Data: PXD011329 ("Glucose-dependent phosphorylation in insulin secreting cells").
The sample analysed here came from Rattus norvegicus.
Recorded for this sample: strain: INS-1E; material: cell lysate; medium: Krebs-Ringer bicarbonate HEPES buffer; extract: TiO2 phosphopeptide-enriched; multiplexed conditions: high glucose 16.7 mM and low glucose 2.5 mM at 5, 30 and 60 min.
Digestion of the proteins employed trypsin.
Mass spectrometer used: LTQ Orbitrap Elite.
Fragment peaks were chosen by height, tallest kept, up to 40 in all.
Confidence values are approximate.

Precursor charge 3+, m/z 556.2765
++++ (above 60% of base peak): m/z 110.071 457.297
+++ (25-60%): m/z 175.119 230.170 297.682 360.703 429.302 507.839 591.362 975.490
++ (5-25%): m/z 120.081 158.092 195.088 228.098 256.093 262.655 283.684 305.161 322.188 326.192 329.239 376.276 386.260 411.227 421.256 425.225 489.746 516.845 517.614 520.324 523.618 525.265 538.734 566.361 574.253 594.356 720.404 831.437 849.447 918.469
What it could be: {"(+229.16)-VGAHGS(+79.97)EEAVVFR": "99%"}
PTMs: a TMT 6/10/11-plex tag on the N-terminus and phosphorylation on S6; Monoisotopic mass: 1665.8079 Da; Share of listed intensity explained: 83%; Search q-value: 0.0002; Source protein: Cytoskeleton-associated protein 4 (Ckap4, D3ZH41); Species: Rattus norvegicus; Order taken from the database: none
Marked peaks: {"imm. H": 110.071, "imm. F": 120.081, "y1-NH3": 158.092, "y1": 175.119, "int HG": 195.088, "tag ion": 230.170, "b4++": 297.682, "y2-NH3": 305.161, "y2": 322.188, "b5++": 326.192, "b1": 329.239, "y6++": 360.703, "b2": 386.260, "y3": 421.256, "y7++": 425.225, "a3": 429.302, "b3": 457.297, "b8-H3PO4++": 489.746, "y4": 520.324, "p-H3PO4+++": 523.618, "b9-H3PO4++": 525.265, "b8++": 538.734, "a4": 566.361, "b9++": 574.253, "y5": 591.362, "b4": 594.356, "y6": 720.404, "y7-H2O": 831.437, "y7": 849.447, "y8-H3PO4": 918.469, "y9-H3PO4": 975.490}